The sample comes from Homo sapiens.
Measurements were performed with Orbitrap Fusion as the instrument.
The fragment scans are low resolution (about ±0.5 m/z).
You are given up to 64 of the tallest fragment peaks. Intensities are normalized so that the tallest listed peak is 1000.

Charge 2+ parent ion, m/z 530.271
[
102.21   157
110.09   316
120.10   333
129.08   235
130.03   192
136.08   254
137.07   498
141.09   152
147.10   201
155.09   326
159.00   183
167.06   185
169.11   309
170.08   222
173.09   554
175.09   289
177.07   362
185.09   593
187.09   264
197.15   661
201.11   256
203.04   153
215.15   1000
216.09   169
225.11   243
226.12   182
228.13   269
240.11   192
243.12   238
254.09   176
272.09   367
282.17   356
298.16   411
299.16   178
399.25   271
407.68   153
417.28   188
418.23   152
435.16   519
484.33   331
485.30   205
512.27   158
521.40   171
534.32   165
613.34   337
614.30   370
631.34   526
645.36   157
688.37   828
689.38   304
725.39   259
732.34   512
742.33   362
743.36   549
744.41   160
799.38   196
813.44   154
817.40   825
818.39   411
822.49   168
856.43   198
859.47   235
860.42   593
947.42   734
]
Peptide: ELEGPVYSR(+10.01) (firm, 99%)
Elemental formula: C40[13C]6H72N8[15N]4O16
Intensity explained: 34%
Cleavages seen: 7 of 8
Neutral mass: 1058.527 Da
Residues the ladder does not order: E1-L2
Identified fragments: 185.09 y(1)+; 272.09 y(2)+; 435.16 y(3)+; 534.32 y(4)+; 631.34 y(5)+; 688.37 y(6)+; 817.40 y(7)+; 243.12 b(2)+; 167.06 y(1)-H2O+; 254.09 y(2)-H2O+; 799.38 y(7)-H2O+; 225.11 b(2)-H2O+; 215.15 a(2)+; 521.40 precursor-H2O++; 136.08 immonium Y; 689.38 y(6)+ isotope; 818.39 y(7)+ isotope